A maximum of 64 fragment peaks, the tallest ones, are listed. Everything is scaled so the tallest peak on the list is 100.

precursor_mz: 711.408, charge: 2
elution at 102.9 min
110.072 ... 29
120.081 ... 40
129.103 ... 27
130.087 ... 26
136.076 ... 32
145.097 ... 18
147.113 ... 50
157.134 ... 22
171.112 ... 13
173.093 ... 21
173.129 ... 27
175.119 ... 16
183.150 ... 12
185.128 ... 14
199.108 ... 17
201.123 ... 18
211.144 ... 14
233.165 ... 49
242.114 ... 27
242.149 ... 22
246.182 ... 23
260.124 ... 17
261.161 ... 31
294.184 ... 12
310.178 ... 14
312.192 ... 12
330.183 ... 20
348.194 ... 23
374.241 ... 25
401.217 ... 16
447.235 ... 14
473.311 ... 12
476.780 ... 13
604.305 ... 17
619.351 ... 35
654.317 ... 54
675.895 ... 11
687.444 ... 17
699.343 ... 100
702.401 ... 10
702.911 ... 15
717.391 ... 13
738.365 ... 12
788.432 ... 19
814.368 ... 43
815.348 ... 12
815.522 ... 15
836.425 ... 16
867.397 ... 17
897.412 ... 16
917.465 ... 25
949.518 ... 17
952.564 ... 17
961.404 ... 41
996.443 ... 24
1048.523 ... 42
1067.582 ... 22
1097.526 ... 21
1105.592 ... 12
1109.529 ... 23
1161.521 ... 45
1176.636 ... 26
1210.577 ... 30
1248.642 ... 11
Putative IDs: {"ALGLDHQTLVGAVK": "99%"}
Elemental formula: C63H108N18O19 | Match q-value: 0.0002 | Termini: one end was not made by the enzyme | Order not shown by the fragments: H6-Q7
Peak labels:
110.072 ... 29 "immonium H"
120.081 ... 40 "n/a"
129.103 ... 27 "y1-H2O"
130.087 ... 26 "y1-NH3"
136.076 ... 32 "n/a"
145.097 ... 18 "n/a"
147.113 ... 50 "y1"
157.134 ... 22 "a2"
171.112 ... 13 "n/a"
173.093 ... 21 "n/a"
173.129 ... 27 "n/a"
175.119 ... 16 "n/a"
183.150 ... 12 "n/a"
185.128 ... 14 "b2"
199.108 ... 17 "n/a"
201.123 ... 18 "n/a"
211.144 ... 14 "n/a"
233.165 ... 49 "n/a"
242.114 ... 27 "n/a"
242.149 ... 22 "b3"
246.182 ... 23 "y2"
260.124 ... 17 "n/a"
261.161 ... 31 "n/a"
294.184 ... 12 "n/a"
310.178 ... 14 "n/a"
312.192 ... 12 "n/a"
330.183 ... 20 "n/a"
348.194 ... 23 "n/a"
374.241 ... 25 "y4"
401.217 ... 16 "n/a"
447.235 ... 14 "n/a"
473.311 ... 12 "y5"
476.780 ... 13 "y9²⁺"
604.305 ... 17 "n/a"
619.351 ... 35 "y12²⁺"
654.317 ... 54 "n/a"
675.895 ... 11 "y13²⁺"
687.444 ... 17 "y7"
699.343 ... 100 "n/a"
702.401 ... 10 "precursor-H2O²⁺"
702.911 ... 15 "n/a"
717.391 ... 13 "n/a"
738.365 ... 12 "n/a"
788.432 ... 19 "n/a"
814.368 ... 43 "n/a"
815.348 ... 12 "n/a"
815.522 ... 15 "n/a"
836.425 ... 16 "b8"
867.397 ... 17 "n/a"
897.412 ... 16 "n/a"
917.465 ... 25 "n/a"
949.518 ... 17 "b9"
952.564 ... 17 "y9"
961.404 ... 41 "n/a"
996.443 ... 24 "n/a"
1048.523 ... 42 "n/a"
1067.582 ... 22 "y10"
1097.526 ... 21 "n/a"
1105.592 ... 12 "b11"
1109.529 ... 23 "n/a"
1161.521 ... 45 "n/a"
1176.636 ... 26 "b12"
1210.577 ... 30 "n/a"
1248.642 ... 11 "n/a"

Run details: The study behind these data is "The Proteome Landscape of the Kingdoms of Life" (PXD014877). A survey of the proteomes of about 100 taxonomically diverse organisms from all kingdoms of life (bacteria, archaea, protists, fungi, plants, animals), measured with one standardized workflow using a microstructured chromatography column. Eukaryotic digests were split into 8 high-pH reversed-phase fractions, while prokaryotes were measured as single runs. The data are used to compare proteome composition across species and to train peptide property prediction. For digestion, trypsin was used. Instrument: Q Exactive; fragmentation: HCD.